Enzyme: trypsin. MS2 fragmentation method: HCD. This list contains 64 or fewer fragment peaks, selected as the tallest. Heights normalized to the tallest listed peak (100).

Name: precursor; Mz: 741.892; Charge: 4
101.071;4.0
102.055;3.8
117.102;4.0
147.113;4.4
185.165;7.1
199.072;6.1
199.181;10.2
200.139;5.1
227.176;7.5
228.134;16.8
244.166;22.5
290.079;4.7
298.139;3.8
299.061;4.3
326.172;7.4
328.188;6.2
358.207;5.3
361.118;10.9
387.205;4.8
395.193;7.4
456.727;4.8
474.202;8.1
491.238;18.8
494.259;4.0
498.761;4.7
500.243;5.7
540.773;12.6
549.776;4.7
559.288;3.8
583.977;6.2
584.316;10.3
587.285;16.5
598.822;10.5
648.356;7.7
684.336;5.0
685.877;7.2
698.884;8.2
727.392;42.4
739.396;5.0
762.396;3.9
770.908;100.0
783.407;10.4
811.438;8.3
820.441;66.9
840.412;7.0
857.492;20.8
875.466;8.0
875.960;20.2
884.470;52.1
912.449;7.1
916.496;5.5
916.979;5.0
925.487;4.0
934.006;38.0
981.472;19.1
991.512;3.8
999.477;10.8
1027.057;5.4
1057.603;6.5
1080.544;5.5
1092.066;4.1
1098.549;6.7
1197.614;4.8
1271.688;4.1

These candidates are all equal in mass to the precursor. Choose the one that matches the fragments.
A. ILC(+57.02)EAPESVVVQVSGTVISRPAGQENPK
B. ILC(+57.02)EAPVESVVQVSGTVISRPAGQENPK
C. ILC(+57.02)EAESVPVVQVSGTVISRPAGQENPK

B - ILC(+57.02)EAPVESVVQVSGTVISRPAGQENPK. The counts of b and y ions that match are 20 for A, 23 for B and 19 for C.

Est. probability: 0.99
Interpreted peaks: 770.908 -> y15²⁺, 820.441 -> y16²⁺, 884.470 -> y17²⁺, 727.392 -> y14²⁺, 934.006 -> y18²⁺, 244.166 -> y2, 875.960 -> y17-NH3²⁺, 981.472 -> b9-H2O, 228.134 -> internal-VQ, 587.285 -> b5, 361.118 -> internal-C(+57.02)EA, 999.477 -> b9, 598.822 -> y11²⁺, 783.407 -> b7, 199.181 -> a2, 811.438 -> y16-H2O²⁺, 698.884 -> y13²⁺, 474.202 -> internal-LC(+57.02)EA, 875.466 -> y17-H2O²⁺, 648.356 -> y12²⁺, 227.176 -> b2, 326.172 -> internal-PVE, 912.449 -> b8, 840.412 -> y8, 1098.549 -> b10, 1080.544 -> b10-H2O, 1027.057 -> y20²⁺, 358.207 -> y3, 200.139 -> internal-VQ-CO, 684.336 -> b6, 1197.614 -> b11, 387.205 -> b3, 498.761 -> y9²⁺, 290.079 -> internal-C(+57.02)E, 147.113 -> y1, 101.071 -> imm(Q), 925.487 -> y18-NH3²⁺, 762.396 -> y15-NH3²⁺, 102.055 -> imm(E), 298.139 -> internal-EAP, 559.288 -> a5